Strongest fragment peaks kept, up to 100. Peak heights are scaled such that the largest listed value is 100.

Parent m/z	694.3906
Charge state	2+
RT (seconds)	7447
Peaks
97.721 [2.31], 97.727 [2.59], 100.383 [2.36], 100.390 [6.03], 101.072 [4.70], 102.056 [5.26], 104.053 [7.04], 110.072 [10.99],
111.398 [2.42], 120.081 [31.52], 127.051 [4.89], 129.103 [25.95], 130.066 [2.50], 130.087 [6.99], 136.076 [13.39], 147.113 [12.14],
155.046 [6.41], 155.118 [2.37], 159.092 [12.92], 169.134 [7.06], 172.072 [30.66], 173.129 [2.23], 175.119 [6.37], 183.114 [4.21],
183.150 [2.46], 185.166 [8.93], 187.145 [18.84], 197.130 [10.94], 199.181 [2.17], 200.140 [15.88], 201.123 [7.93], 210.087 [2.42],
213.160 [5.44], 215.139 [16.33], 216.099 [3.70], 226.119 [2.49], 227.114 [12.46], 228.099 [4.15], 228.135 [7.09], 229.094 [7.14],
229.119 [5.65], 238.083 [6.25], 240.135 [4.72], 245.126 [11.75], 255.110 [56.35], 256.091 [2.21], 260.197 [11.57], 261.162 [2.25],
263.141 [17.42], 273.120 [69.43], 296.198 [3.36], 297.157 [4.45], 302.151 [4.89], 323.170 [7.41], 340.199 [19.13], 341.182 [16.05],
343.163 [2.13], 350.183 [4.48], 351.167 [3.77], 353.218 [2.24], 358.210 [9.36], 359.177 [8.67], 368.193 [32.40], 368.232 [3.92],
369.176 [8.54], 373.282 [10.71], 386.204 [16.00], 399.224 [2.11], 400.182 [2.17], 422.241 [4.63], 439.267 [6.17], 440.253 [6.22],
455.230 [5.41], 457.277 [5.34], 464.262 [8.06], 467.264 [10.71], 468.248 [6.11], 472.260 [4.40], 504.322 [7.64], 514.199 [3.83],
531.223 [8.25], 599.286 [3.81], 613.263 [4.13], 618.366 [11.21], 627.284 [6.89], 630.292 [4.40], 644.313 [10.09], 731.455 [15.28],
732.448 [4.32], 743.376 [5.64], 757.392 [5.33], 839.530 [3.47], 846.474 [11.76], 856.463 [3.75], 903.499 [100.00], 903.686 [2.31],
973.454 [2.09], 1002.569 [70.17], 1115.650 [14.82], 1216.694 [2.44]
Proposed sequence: GNTLVGDINMLLK
Assignment confidence: 0.99
Runners-up: none
Theoretical neutral mass: 1386.7541 Da
Share of listed intensity explained: 65%
Cleavages seen: 11 of 12
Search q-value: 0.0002
Protein match: Uncharacterized protein (NEMVEDRAFT_v1g205348, A7S1H5)
Position in protein: 152-164
Order not shown by the fragments: G1-N2
Annotated peaks: 147.113 is y1; 260.197 is y2; 373.282 is y3; 504.322 is y4; 618.366 is y5; 731.455 is y6; 846.474 is y7; 903.499 is y8; 1002.569 is y9; 1115.650 is y10; 1216.694 is y11; 172.072 is b2; 273.120 is b3; 386.204 is b4; 129.103 is y1-H2O; 130.087 is y1-NH3; 155.046 is b2-NH3; 255.110 is b3-H2O; 256.091 is b3-NH3; 368.193 is b4-H2O; 369.176 is b4-NH3; 467.264 is b5-H2O; 468.248 is b5-NH3; 245.126 is a3; 358.210 is a4; 185.166 is int. LV-CO; 187.145 is int. TL-CO; 197.130 is int. TL-H2O; 200.140 is int. IN-CO; 201.123 is int. DI-CO; 213.160 is int. LV; 215.139 is int. TL; 216.099 is int. NT; 228.135 is int. IN; 229.119 is int. DI; 343.163 is int. DIN; 359.177 is int. INM; 400.182 is int. GDIN; 472.260 is int. INML; 104.053 is M immonium

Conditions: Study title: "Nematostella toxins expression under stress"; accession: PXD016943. Sample organism: Nematostella vectensis. Recorded for this sample: material: whole polyps (3 females pooled); strain: North Carolina population; treatment: control (20 °C, normal conditions). Proteolysis: trypsin. The fragmentation method was HCD, and the measurements were made on Q Exactive.